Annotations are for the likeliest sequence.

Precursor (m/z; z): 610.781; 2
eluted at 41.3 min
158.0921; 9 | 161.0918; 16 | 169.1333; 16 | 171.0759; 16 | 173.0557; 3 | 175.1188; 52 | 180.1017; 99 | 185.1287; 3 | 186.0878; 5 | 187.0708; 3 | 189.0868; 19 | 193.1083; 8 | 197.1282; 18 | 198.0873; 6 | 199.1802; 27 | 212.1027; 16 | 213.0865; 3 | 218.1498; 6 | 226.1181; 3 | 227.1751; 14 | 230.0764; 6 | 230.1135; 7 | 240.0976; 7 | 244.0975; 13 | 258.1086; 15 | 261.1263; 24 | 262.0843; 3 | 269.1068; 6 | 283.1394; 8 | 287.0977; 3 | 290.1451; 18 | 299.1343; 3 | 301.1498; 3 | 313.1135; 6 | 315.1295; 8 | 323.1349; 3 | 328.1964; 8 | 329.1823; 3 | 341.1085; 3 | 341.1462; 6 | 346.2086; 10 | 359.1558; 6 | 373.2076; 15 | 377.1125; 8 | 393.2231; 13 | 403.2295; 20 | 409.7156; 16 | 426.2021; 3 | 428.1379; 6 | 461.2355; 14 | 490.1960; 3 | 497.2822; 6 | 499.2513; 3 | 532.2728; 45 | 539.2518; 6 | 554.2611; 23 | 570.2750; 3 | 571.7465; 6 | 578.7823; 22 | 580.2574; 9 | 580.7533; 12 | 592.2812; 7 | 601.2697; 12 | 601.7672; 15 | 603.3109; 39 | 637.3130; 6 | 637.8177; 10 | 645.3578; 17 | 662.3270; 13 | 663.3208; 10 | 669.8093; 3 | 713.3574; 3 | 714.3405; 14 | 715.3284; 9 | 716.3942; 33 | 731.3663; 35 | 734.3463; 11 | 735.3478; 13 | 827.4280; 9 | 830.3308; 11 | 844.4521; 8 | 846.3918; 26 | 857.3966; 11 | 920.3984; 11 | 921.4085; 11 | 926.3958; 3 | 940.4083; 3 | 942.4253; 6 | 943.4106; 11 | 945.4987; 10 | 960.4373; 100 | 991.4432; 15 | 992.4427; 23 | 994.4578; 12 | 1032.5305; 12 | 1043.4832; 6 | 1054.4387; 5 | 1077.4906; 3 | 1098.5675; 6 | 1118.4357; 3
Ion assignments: 158.0921: y_1-NH3, 175.1188: y_1, 197.1282: b_2-CH4SO, 261.1263: b_2, 290.1451: y_2, 315.1295: internal DQA, 377.1125: internal M[Oxidation]ND, 403.2295: y_3, 490.1960: b_4, 532.2728: y_4, 578.7823: prec-CH4SO(2+), 603.3109: y_5, 713.3574: y_6-H2O, 714.3405: y_6-NH3, 731.3663: y_6, 846.3918: y_7, 942.4253: y_8-H2O, 943.4106: y_8-NH3, 960.4373: y_8
Best match: LM[Oxidation]NDQAEIDR
ID confidence: almost certain, 99%
Competing matches: none
Modified residues: oxidation on M2
Molecular formula: C48H81N15O20S
Share of listed intensity explained: 36%
Bond coverage: 8 of 9
Species: Ruegeria pomeroyi
Neutral mass: 1219.547 Da

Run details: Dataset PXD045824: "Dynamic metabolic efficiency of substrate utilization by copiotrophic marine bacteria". The study's record names Alteromonas macleodii and Ruegeria pomeroyi DSS-3. Experimental condition: strain: DSS-3; material: cells; medium: acetate. The enzyme used for digestion was trypsin. Instrument: Orbitrap Fusion.